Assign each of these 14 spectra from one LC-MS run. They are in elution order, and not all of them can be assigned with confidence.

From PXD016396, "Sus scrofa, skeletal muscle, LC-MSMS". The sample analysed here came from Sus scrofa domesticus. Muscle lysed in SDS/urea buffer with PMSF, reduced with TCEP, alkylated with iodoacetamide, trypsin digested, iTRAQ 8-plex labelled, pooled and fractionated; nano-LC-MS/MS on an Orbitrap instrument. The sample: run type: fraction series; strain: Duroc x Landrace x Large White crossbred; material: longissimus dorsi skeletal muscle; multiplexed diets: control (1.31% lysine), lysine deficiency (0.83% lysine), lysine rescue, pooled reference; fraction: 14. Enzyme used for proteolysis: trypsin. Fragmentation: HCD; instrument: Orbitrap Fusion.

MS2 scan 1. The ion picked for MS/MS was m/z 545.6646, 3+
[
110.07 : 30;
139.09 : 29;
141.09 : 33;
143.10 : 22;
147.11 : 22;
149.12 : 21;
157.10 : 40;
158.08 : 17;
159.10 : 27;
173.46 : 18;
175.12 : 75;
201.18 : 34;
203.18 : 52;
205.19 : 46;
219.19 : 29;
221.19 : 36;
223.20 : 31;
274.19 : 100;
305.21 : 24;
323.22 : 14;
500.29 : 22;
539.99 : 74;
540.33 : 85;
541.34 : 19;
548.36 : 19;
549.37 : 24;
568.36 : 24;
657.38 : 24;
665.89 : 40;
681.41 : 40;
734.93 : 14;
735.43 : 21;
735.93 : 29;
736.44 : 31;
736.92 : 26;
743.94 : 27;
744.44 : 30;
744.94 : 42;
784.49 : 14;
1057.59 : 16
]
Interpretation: (itraq8)-RNQK(itraq8)PEVR (prob. 40%); something unlisted (prob. 60%)
Peak identities:
  175.12 y1
  274.19 y2
  500.29 y4
  539.99 precursor-NH3³⁺
  540.33 precursor-NH3³⁺ M+1
  568.36 b4²⁺
  681.41 b6²⁺

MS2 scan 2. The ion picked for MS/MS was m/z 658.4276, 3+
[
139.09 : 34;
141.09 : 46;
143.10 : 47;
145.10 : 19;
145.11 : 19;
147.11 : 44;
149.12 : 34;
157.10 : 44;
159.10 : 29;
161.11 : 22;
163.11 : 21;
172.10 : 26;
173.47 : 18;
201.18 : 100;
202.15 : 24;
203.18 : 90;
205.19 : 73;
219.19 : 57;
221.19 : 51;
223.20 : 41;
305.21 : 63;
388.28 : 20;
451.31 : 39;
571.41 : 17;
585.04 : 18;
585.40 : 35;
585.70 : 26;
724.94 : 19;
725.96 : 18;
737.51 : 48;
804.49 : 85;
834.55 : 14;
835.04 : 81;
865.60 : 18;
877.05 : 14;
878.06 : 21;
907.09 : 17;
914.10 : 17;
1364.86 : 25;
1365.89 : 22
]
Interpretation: unassigned

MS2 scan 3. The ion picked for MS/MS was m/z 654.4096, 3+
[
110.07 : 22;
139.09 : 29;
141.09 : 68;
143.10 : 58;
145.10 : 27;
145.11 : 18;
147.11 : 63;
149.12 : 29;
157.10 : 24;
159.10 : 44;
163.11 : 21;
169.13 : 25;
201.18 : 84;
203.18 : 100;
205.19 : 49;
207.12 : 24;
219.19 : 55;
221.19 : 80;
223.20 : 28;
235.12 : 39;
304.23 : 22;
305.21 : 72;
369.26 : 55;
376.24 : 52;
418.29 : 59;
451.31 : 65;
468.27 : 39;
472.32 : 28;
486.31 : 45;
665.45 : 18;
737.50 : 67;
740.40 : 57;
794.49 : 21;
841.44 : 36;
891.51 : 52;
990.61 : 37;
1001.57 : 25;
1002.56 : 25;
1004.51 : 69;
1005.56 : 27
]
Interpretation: (itraq8)-K(itraq8)PHPVETLK(itraq8) (prob. 99%)
PTMs: an iTRAQ 8-plex tag on the N-terminus, an iTRAQ 8-plex tag on K1 and an iTRAQ 8-plex tag on K9 | Monoisotopic mass: 1960.2238 Da | Error: -8.6 ppm | Share of listed intensity explained: 19% | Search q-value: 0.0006 | Order not shown by the fragments: P2-H3, P4-V5, T7-L8
Peak identities:
  110.07 Imm-H
  369.26 b1²⁺
  451.31 y1
  486.31 b3²⁺
  665.45 y3
  737.50 b1
  794.49 y4
  990.61 y6

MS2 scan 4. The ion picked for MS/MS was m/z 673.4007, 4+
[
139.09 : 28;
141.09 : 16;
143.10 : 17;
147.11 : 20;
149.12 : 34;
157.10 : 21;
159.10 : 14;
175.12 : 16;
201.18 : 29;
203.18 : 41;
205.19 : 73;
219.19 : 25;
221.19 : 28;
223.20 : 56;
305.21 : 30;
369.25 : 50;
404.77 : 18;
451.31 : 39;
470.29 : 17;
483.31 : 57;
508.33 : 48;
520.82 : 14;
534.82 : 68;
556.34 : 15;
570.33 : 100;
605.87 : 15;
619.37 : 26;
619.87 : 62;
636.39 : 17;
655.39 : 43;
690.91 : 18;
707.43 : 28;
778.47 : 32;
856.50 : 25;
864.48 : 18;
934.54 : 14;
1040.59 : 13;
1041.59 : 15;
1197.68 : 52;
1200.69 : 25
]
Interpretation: unassigned

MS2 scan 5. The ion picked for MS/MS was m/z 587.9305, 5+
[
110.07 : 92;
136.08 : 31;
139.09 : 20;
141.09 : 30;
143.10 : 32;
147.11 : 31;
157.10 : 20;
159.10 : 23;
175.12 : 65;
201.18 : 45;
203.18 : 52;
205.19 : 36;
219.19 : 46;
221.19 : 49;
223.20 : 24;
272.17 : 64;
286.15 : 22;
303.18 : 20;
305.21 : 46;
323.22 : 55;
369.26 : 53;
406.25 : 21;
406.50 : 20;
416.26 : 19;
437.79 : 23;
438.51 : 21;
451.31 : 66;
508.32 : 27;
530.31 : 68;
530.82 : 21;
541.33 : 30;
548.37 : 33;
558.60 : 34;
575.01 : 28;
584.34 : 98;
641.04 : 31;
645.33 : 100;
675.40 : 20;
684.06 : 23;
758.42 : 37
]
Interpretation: (itraq8)-K(itraq8)HADSVAELGEK(itraq8)IDNLQR (prob. 90%)
PTMs: an iTRAQ 8-plex tag on the N-terminus, an iTRAQ 8-plex tag on K1 and an iTRAQ 8-plex tag on K12 | Monoisotopic mass: 2934.6655 Da | Error: -16.8 ppm | Share of listed intensity explained: 36% | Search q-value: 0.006 | Species: Sus scrofa | Order not shown by the fragments: K1-H2, A3-D4, S5-K12
Peak identities:
  110.07 Imm-H
  175.12 y1
  286.15 y2-NH3
  303.18 y2
  416.26 y3
  437.79 b2²⁺
  530.31 y4
  530.82 b4²⁺
  584.34 precursor-H2O⁵⁺
  645.33 y5
  758.42 y6

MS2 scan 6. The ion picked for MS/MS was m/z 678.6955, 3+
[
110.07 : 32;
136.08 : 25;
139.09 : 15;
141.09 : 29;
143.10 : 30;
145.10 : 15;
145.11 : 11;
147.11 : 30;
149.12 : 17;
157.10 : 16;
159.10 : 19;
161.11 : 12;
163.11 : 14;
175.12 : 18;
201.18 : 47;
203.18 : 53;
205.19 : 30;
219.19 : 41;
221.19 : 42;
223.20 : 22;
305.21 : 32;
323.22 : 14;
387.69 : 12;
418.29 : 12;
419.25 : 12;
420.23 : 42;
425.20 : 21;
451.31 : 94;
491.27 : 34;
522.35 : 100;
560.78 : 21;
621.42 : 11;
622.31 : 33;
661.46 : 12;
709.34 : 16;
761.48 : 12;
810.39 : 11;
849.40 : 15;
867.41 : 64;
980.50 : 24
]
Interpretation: (itraq8)-DAMSTGLTGAM(ox)GVAK(itraq8) (prob. 99%)
PTMs: an iTRAQ 8-plex tag on the N-terminus, oxidation on M11 and an iTRAQ 8-plex tag on K15 | Monoisotopic mass: 2033.0747 Da | Error: -4.9 ppm | Share of listed intensity explained: 41% | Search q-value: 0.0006 | Order not shown by the fragments: T8-G12
Peak identities:
  420.23 b1
  451.31 y1
  491.27 b2
  522.35 y2
  621.42 y3
  622.31 b3
  709.34 b4
  761.48 y5-CH4SO
  810.39 b5
  849.40 b6-H2O
  867.41 b6
  980.50 b7

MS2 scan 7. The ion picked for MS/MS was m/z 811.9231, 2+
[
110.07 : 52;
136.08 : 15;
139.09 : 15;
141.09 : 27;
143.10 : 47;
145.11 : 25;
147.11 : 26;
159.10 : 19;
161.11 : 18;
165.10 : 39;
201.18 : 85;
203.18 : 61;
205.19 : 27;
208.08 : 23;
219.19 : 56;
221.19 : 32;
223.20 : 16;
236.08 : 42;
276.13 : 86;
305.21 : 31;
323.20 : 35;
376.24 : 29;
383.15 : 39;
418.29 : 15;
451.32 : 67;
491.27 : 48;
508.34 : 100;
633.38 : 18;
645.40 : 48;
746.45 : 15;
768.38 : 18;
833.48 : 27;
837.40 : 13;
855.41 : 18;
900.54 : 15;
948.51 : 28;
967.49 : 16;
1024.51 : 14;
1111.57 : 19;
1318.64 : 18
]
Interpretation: (itraq8)-ADYNSWMK(itraq8) (prob. 99%)
PTMs: an iTRAQ 8-plex tag on the N-terminus and an iTRAQ 8-plex tag on K8 | Monoisotopic mass: 1621.8384 Da | Error: -4.2 ppm | Share of listed intensity explained: 18% | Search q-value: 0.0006 | Order not shown by the fragments: Y3-N4, W6-M7
Peak identities:
  136.08 Imm-Y
  305.21 cleaved tag
  376.24 b1
  451.32 y1
  491.27 b2
  768.38 b4
  837.40 b5-H2O
  855.41 b5

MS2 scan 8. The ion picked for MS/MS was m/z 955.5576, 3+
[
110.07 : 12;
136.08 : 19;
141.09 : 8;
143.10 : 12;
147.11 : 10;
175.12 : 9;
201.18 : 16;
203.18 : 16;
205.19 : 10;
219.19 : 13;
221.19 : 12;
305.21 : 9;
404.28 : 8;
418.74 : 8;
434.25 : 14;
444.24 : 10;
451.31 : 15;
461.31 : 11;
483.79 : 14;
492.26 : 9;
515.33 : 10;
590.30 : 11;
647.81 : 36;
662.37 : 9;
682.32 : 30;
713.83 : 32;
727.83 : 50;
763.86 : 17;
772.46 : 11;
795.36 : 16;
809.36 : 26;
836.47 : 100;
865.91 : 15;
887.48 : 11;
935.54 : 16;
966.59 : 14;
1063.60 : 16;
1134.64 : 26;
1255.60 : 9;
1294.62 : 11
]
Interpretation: (itraq8)-LASYLEK(itraq8)VRSLEQSNSK(itraq8) (prob. 50%); (itraq8)-LK(itraq8)AANIQTSESETRLYK(itraq8) (prob. 5%); something unlisted (prob. 45%)
Peak identities (best match):
  136.08 Imm-Y
  434.25 y5²⁺
  451.31 y1
  590.30 y8-NH3²⁺
  1063.60 y13²⁺

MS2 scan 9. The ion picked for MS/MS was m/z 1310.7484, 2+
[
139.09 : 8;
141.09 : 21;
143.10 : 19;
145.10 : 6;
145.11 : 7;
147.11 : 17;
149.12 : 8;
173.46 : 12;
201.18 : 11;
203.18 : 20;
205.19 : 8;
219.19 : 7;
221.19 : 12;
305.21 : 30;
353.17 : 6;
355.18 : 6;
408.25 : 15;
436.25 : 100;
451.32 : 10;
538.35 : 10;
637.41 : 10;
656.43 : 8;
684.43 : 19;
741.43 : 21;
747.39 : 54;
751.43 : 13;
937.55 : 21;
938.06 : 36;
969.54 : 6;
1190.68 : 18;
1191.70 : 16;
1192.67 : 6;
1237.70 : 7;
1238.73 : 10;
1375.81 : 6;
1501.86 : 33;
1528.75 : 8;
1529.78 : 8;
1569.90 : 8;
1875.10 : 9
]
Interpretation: (itraq8)-MPVDPPGK(itraq8)PEVIDVSK(itraq8) (prob. 90%)
PTMs: an iTRAQ 8-plex tag on the N-terminus, an iTRAQ 8-plex tag on K8 and an iTRAQ 8-plex tag on K16 | Monoisotopic mass: 2619.5074 Da | Error: -9.6 ppm | Share of listed intensity explained: 45% | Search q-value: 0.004 | Order not shown by the fragments: P2-D4, P5-K8, P9-D13
Peak identities:
  408.25 a1
  436.25 b1
  451.32 y1
  538.35 y2
  637.41 y3
  684.43 int(PPGK(itraq8))
  747.39 b4
  937.55 y12²⁺
  938.06 y12²⁺ M+1
  1190.68 y8

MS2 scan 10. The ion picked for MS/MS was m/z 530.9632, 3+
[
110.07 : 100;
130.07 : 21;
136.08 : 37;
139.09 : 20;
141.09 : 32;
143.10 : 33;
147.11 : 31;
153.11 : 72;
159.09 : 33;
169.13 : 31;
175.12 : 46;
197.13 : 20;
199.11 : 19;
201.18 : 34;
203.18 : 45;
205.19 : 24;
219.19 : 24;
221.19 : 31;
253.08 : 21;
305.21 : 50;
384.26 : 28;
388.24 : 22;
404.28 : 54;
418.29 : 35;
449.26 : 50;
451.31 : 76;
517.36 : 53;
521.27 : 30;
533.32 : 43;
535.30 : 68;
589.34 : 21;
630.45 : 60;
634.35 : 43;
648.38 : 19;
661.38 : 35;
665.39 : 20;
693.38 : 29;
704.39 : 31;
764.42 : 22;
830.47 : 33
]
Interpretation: (itraq8)-TEIPEQFGPIR (prob. 45%); something unlisted (prob. 55%)
Peak identities:
  175.12 y1
  535.30 b2
  589.34 y5
  648.38 b3

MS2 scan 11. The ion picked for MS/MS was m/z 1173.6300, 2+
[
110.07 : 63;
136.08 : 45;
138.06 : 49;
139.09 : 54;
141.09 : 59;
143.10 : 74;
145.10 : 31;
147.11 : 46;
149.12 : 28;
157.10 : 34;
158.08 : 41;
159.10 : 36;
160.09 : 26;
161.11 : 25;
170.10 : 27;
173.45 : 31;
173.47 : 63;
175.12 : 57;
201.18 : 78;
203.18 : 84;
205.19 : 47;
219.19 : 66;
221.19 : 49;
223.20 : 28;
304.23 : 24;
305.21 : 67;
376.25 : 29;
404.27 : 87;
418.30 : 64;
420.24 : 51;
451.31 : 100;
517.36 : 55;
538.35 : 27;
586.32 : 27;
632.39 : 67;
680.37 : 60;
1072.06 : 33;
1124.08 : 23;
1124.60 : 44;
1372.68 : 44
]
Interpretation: no confident match

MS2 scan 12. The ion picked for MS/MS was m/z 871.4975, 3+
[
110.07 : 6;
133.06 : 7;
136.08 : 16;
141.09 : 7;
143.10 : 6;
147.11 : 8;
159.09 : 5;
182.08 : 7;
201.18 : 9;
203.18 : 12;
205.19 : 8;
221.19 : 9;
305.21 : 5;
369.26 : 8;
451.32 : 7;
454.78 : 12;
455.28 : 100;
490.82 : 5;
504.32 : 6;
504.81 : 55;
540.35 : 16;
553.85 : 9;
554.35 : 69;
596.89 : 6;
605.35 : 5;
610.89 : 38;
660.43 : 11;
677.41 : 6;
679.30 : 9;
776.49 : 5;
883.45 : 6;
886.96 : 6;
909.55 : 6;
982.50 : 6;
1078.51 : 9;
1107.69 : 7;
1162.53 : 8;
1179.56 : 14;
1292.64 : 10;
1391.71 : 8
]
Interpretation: unassigned

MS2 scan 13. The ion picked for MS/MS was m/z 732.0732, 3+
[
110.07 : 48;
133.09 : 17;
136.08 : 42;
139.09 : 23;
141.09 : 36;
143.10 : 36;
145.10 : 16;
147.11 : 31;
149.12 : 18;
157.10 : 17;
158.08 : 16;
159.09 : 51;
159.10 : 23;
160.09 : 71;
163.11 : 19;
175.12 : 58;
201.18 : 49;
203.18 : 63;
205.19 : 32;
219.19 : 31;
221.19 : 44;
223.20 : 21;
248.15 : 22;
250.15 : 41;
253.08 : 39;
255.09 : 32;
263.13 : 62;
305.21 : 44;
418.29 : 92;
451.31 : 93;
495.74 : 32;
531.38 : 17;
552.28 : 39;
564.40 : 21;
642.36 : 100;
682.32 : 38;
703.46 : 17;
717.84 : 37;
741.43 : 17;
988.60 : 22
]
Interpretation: (itraq8)-LITAIGDVVNHDPVVGDR (prob. 70%); something unlisted (prob. 30%)
Peak identities:
  110.07 Imm-H
  175.12 y1
  418.29 b1
  495.74 y9-H2O²⁺
  531.38 b2
  642.36 y6
  703.46 b4
  988.60 b7

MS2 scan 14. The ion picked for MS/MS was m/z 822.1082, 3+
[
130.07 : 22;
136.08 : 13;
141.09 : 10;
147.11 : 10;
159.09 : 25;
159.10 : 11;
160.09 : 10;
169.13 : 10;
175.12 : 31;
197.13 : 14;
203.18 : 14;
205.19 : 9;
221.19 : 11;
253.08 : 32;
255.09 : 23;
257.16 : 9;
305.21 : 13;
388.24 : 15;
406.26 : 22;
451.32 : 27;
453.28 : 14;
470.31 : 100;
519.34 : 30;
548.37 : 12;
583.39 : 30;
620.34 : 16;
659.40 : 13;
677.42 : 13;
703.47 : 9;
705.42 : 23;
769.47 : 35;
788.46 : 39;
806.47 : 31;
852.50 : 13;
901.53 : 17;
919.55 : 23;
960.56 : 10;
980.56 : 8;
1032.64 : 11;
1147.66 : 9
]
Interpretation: (itraq8)-TLWTILDGTDQM(ox)WLPVVR (prob. 99%)
PTMs: an iTRAQ 8-plex tag on the N-terminus and oxidation on M12 | Monoisotopic mass: 2463.3139 Da | Error: -4.5 ppm | Share of listed intensity explained: 62% | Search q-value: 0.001 | Order not shown by the fragments: G8-M12, P15-V17
Peak identities:
  159.09 Imm-W
  169.13 int(PV-CO)
  175.12 y1
  197.13 int(PV)
  257.16 y2-NH3
  406.26 b1
  453.28 y4-NH3
  470.31 y4
  519.34 b2
  583.39 y5
  677.42 a3
  705.42 b3
  769.47 y6
  788.46 b4-H2O
  806.47 b4
  901.53 b5-H2O
  919.55 b5
  1032.64 b6
  1147.66 b7